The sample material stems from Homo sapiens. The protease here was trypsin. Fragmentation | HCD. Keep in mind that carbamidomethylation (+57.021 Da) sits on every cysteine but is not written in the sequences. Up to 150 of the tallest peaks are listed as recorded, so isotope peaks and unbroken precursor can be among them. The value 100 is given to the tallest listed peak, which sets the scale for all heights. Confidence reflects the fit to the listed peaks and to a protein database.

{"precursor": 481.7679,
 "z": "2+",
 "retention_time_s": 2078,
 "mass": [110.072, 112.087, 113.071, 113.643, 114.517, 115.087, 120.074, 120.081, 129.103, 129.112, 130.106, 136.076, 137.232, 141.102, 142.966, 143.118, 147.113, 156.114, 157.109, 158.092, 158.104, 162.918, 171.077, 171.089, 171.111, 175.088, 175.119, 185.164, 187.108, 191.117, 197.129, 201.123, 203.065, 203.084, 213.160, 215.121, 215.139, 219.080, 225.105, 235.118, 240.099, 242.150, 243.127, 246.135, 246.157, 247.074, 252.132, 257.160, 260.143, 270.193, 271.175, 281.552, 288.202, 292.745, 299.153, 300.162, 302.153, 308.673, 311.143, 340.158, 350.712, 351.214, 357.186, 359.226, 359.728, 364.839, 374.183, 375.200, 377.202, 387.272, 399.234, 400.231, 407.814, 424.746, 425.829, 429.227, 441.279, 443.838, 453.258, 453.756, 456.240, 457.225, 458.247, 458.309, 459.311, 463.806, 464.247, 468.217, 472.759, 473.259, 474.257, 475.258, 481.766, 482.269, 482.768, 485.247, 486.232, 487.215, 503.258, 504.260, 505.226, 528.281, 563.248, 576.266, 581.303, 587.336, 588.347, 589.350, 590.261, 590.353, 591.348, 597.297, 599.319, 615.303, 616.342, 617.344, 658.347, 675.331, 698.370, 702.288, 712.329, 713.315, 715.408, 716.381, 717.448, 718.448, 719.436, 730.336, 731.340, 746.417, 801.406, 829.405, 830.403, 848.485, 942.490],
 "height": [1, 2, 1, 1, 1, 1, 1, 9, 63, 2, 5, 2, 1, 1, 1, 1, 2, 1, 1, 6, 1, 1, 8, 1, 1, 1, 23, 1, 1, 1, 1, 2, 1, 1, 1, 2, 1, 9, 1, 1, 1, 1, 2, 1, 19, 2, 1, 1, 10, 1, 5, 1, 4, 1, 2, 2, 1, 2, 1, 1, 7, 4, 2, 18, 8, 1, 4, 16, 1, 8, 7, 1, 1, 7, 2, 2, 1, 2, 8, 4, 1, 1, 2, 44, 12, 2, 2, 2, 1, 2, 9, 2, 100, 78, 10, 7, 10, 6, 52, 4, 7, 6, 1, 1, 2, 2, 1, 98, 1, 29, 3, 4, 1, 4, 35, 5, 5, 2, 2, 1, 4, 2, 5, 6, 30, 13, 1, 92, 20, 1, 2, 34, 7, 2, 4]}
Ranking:
1. GGMKMAVLR: 0.99
Theoretical neutral mass: 961.5201 Da | Error: +1.2 ppm | Species: Homo sapiens | Measured neutral mass: 961.521 Da | Order taken from the database: none
What each peak is:
175.119  y1
288.202  y2
387.272  y3
458.309  y4
589.350  y5
717.448  y6
359.226  y6++
848.485  y7
424.746  y7++
453.258  y8++
374.183  b4
505.226  b5
576.266  b6
675.331  b7
157.109  y1-H2O
158.092  y1-NH3
270.193  y2-H2O
271.175  y2-NH3
441.279  y4-NH3
350.712  y6-NH3++
487.215  b5-H2O
472.759  precursor-H2O++
473.259  precursor-NH3++
481.766  precursor++
302.153  int MAV
112.087  immonium R-NH3
129.112  immonium R
351.214  y6-NH3++ M+1
359.728  y6++ M+1
453.756  y8++ M+1
459.311  y4 M+1
482.269  precursor++ M+1
482.768  precursor++ M+2
590.353  y5 M+1
718.448  y6 M+1